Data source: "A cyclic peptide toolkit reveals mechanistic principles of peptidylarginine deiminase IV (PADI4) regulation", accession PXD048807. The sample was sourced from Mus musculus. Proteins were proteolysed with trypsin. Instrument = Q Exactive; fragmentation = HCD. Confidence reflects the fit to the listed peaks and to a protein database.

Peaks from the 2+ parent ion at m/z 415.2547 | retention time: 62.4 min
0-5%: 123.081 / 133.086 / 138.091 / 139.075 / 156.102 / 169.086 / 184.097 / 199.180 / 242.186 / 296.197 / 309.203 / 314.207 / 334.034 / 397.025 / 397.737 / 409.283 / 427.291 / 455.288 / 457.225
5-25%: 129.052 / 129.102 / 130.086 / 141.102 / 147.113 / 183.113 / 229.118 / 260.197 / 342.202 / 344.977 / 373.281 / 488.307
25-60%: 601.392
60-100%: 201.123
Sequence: DILDLLK 40%; else DLLDLIK 40%; else DIIDIIK 15%
The I/L forms fit the peaks equally well.
Annotated peaks (top candidate): [(201.12, "a2"), (601.39, "y5"), (342.20, "b3"), (229.12, "b2"), (147.11, "y1"), (260.20, "y2"), (488.31, "y4"), (373.28, "y3"), (130.09, "y1-NH3"), (129.10, "y1-H2O"), (455.29, "int ILDL"), (242.19, "y2-H2O"), (314.21, "a3"), (457.23, "b4")]